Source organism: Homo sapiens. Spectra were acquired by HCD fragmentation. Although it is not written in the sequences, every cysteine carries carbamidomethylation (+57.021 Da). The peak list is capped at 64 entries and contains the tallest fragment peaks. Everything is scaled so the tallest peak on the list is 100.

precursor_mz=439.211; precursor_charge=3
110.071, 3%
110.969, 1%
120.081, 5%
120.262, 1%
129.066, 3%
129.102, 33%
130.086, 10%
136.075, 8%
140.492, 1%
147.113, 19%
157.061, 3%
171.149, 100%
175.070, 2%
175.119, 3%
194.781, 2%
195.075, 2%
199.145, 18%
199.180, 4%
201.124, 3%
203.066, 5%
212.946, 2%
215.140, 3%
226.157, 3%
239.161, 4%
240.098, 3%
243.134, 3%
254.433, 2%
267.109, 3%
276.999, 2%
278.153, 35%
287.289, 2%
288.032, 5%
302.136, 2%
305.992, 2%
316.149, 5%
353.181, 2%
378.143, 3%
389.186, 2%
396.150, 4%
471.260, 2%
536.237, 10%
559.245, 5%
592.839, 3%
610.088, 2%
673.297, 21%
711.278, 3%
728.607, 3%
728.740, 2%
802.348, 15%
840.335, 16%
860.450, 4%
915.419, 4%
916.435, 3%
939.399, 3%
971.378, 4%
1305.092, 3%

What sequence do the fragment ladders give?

Precursor neutral mass is 1314.611 Da (m/z 439.211, charge state 3+).

y ladder (C-terminus first), start = water + proton (19.018):
y1 147.113: +128.095 = K
y2 278.153: +131.040 = M
y4 536.237: +258.084 = maybe E + E
y5 673.297: +137.060 = H
y6 802.348: +129.051 = E
y7 915.419: +113.071 = L/I
Remaining mass between the last y ion and MH+: 400.20 = a gap of unknown composition

Combined: {400.20}LEH{258.084}MK. These steps give only the mass of each gap. L stands for leucine or isoleucine, which have the same mass.

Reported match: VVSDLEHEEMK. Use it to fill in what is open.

VVSD accounts for the 400.20 gap (calc. 400.196).
EE accounts for the 258.084 gap (calc. 258.085).
Peptide mass: 1314.613 Da (calculated).

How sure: 99%
What each peak is: 171.149 [a2], 278.153 [y2], 129.102 [y1-H2O], 673.297 [y5], 147.113 [y1], 199.145 [b2], 802.348 [y6], 130.086 [y1-NH3], 536.237 [y4], 316.149 [SDL internal], 559.245 [y9^2], 203.066 [SD internal], 396.150 [EHE internal], 915.419 [y7], 378.143 [EHE-H2O internal], 110.071 [immonium H], 215.140 [LE-CO internal], 243.134 [LE internal], 267.109 [EH internal], 175.070 [SD-CO internal], 389.186 [y3-H2O], 302.136 [VSD internal]